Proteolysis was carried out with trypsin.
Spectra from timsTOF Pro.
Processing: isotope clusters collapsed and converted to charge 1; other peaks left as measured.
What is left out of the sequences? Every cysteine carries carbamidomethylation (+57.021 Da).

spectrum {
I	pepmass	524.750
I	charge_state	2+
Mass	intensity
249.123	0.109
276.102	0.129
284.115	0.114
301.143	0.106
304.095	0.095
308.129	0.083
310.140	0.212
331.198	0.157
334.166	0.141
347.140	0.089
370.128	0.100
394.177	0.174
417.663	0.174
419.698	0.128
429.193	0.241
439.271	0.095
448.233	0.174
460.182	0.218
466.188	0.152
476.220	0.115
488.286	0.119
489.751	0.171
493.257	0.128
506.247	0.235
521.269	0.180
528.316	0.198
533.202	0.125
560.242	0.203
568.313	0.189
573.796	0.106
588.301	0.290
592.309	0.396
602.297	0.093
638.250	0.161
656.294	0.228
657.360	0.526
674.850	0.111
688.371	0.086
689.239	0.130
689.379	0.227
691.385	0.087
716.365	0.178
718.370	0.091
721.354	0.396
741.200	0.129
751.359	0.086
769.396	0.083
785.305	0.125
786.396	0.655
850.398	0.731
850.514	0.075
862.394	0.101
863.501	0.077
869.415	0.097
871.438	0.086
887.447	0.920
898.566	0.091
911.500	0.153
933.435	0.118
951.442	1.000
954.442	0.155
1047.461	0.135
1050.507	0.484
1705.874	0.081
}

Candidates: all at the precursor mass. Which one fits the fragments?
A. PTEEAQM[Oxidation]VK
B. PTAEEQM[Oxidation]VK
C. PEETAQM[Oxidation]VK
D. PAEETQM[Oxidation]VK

Select A (PTEEAQM[Oxidation]VK). Number of matched b and y ions: 7 for A, 5 for B, 5 for C and 5 for D.

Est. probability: 0.99
Annotation: 521.269 [y4], 592.309 [y5], 721.354 [y6], 850.398 [y7], 951.442 [y8], 476.220 [y8 2+], 656.294 [b6], 528.316 [y5-CH4SO], 786.396 [y7-CH4SO], 887.447 [y8-CH4SO], 933.435 [y8-H2O], 310.140 [b3-H2O], 785.305 [b7-H2O], 347.140 [int(AQM[Oxidation])]